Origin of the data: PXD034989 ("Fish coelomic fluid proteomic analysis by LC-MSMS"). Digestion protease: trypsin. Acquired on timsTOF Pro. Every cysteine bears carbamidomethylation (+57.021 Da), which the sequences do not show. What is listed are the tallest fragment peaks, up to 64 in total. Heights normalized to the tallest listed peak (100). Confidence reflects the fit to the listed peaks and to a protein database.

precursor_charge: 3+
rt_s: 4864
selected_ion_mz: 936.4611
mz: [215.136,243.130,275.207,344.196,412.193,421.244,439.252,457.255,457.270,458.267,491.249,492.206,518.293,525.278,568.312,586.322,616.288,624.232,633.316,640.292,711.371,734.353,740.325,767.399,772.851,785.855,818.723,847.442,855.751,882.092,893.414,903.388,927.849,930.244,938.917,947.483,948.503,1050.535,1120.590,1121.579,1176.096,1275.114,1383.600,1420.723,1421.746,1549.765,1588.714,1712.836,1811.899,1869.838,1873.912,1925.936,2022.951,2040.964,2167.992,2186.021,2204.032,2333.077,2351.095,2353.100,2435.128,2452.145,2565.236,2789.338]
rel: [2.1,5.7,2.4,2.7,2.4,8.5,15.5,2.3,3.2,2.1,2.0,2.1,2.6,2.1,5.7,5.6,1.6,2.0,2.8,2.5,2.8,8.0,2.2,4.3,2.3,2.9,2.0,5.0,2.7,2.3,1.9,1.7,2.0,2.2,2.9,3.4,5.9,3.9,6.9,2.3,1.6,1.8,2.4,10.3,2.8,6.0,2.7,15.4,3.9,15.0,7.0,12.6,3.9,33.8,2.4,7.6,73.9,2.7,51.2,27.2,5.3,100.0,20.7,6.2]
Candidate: ELITFYDNVYENSVATTLTDQDKK (confident)
PTMs: none | Molecular formula: C124H191N29O45 | Matched intensity: 75% | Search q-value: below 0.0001 | Precursor neutral mass: 2806.361 Da | Residues the ladder does not order: E1-L2, N12-S13, L18-T19, Q21-D22
Peak identities: 275.207 = y(2)+; 518.293 = y(4)+; 633.316 = y(5)+; 847.442 = y(7)+; 948.503 = y(8)+; 525.278 = y(9)++; 1120.590 = y(10)+; 1420.723 = y(13)+; 1549.765 = y(14)+; 1712.836 = y(15)+; 1811.899 = y(16)+; 1925.936 = y(17)+; 2040.964 = y(18)+; 2204.032 = y(19)+; 2351.095 = y(20)+; 2452.145 = y(21)+; 2565.236 = y(22)+; 855.751 = y(22)+++; 243.130 = b(2)+; 457.270 = b(4)+; 767.399 = b(6)+; 1588.714 = b(13)+; 616.288 = y(5)-NH3+; 2022.951 = y(18)-H2O+; 2186.021 = y(19)-H2O+; 2333.077 = y(20)-H2O+; 2435.128 = y(21)-NH3+; 439.252 = b(4)-H2O+; 586.322 = b(5)-H2O+; 215.136 = a(2)+; 492.206 = internal-YDNV